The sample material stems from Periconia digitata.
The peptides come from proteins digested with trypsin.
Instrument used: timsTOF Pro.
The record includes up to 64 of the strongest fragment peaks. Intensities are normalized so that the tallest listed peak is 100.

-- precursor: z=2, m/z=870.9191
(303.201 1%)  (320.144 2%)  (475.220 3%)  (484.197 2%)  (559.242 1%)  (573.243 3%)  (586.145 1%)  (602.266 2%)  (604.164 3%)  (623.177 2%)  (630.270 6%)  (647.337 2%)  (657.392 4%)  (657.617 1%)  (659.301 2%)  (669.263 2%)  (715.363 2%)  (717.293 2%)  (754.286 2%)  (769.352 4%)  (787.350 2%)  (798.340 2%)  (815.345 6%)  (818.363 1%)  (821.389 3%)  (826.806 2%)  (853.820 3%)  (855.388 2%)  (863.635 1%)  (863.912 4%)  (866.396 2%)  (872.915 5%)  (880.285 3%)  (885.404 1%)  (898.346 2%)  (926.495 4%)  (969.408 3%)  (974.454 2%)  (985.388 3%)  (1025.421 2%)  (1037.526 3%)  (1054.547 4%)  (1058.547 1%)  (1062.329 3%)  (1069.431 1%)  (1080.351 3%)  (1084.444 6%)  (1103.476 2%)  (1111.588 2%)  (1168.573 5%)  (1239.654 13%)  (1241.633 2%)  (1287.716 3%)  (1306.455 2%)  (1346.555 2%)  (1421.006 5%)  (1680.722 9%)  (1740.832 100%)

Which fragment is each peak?
y3 303.20, y7 657.39, y10 926.50, y11 1054.55, y12 1111.59, y13 1168.57, y14 1239.65, y18^2 821.39, b6 573.24, b7 630.27, b9 815.35, b11 969.41, b12 1084.44, y11-NH3 1037.53, y17-NH3^2 769.35, b5-H2O 484.20, b9-NH3 798.34, a9 787.35, p 1740.83

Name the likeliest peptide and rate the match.
VSDAEAGGQGPDPGSLGVK, probability 99%

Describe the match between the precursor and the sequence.
Taking 870.9236 as the calculated m/z, the error equals -5.1 ppm.

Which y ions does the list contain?
y3, y7, y10, y11, y12, y13, y14 and y18.

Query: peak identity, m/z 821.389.
Ion y18^2 is the peak at m/z 821.389: the last 18 residues (SDAEAGGQGPDPGSLGVK), charge 2+.

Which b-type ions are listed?
b6, b7, b9, b11 and b12.